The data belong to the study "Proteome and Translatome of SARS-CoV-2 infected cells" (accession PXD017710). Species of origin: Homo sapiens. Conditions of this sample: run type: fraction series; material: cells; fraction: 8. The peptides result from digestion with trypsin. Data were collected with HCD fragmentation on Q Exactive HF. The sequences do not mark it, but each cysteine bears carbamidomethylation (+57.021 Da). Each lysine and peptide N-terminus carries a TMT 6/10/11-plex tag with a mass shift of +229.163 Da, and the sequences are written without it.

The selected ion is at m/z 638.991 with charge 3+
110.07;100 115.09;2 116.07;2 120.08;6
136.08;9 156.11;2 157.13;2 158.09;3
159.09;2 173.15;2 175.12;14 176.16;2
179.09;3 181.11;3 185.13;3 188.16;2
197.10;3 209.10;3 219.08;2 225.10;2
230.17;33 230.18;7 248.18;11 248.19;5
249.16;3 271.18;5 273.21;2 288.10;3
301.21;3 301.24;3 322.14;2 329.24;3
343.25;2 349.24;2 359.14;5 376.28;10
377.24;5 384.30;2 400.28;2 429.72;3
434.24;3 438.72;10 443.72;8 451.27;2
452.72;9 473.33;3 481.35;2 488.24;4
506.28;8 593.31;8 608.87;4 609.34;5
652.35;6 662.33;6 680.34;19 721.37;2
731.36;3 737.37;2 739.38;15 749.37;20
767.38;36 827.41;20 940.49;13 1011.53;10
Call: FESSSHAISMSAYLR [99%]
Molecular formula: C81[13C]4H132N21[15N]O26S
Monoisotopic mass: 1913.9508 Da
Share of listed intensity explained: 78%
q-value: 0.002
Protein: Exocyst complex component 4 (EXOC4, Q96A65)
Residues: 444-458
Protein's organism: Homo sapiens
Neutral mass: 1913.951 Da
Assigned peaks:
mz,ion
110.07,imm H
120.08,imm F
136.08,imm Y
157.13,AI-CO internal
158.09,y1-NH3
175.12,y1
181.11,HA-CO internal
185.13,AI internal
197.10,SH-CO internal
209.10,HA internal
219.08,SM internal
225.10,SH internal
230.17,cleaved tag
271.18,y2-NH3
322.14,SAY internal
349.24,a1
377.24,b1
434.24,y3-NH3
443.72,b6-H2O++
451.27,y3
452.72,b6++
488.24,b7++
506.28,b2
593.31,b3
609.34,y5
652.35,a4
662.33,b4-H2O
680.34,b4
739.38,a5
749.37,b5-H2O
767.38,b5
827.41,y7
940.49,y8
1011.53,y9